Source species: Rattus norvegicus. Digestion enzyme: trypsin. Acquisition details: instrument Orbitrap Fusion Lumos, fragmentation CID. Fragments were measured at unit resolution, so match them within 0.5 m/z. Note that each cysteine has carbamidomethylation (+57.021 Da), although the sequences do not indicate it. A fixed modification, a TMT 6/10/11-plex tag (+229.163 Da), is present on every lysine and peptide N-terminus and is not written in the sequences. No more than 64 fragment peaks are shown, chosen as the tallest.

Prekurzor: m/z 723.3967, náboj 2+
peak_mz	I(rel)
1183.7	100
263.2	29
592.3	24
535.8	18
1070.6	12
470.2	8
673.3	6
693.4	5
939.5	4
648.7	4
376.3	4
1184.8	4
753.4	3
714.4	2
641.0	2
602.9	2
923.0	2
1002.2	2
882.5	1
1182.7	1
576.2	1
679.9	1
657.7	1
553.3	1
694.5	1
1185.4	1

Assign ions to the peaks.
263.2 → y2 +PF
376.3 → y3 +L
693.4 → y6 +EGM
753.4 → b5
882.5 → b6 +E
939.5 → b7 +G
1070.6 → b8 +M
1183.7 → b9 +L
714.4 → precursor-H2O++
694.5 → y6 M+1
1184.8 → b9 M+1

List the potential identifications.
IAPLEEGMLPF (confidence 0.99)